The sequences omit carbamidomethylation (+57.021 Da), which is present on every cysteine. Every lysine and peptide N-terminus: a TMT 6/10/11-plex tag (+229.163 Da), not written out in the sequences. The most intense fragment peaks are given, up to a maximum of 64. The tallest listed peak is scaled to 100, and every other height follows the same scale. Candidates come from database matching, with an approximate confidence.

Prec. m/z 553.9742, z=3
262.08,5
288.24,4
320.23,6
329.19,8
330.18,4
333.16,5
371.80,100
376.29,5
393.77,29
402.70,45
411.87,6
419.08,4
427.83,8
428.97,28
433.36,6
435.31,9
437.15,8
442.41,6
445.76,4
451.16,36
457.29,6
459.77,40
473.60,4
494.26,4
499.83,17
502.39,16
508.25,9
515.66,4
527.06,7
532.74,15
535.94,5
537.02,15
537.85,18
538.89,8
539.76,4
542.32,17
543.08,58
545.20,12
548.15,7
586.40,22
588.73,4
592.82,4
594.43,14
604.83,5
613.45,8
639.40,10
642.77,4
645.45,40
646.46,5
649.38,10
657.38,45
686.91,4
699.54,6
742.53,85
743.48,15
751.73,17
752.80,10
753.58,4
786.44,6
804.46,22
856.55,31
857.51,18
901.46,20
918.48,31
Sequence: NLEAM[+15.9949]NPPLFLR (prob. 99%)
Modifications: oxidation on M5
Calculated monoisotopic mass: 1658.9017 Da
Bond coverage: 8 of 11
Species: Homo sapiens
Precursor neutral mass: 1658.901 Da
Residues the ladder does not order: N1-L2, P8-L9, L11-R12
Matched peaks:
- 288.24: y2
- 371.80: y6^2+
- 402.70: b5^2+
- 428.97: y7^2+
- 435.31: y3
- 457.29: b2
- 459.77: b6^2+
- 502.39: y8^2+
- 508.25: b7^2+
- 537.85: y9^2+
- 586.40: b3
- 613.45: b9^2+
- 639.40: b4-18
- 645.45: y5
- 646.46: y5 isotope
- 657.38: b4
- 686.91: b10^2+
- 742.53: y6
- 786.44: b5-18
- 804.46: b5
- 856.55: y7
- 857.51: y7 isotope
- 901.46: b6-17
- 918.48: b6

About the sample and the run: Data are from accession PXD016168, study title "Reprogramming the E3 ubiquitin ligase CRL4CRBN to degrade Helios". Species sampled: Homo sapiens. Conditions of this sample: run type: fraction series; strain: Jurkat; material: cells; health: T-cell acute lymphoblastic leukemia cell line; time: 4 hours; tmt channels: vehicle (DMSO) x3, ALV1 1 µM, ALV2 1 µM; fraction: 10. Protein digestion was performed with trypsin. Acquired on Orbitrap Fusion Lumos with CID. MS2 resolution: low (0.5 m/z tolerance).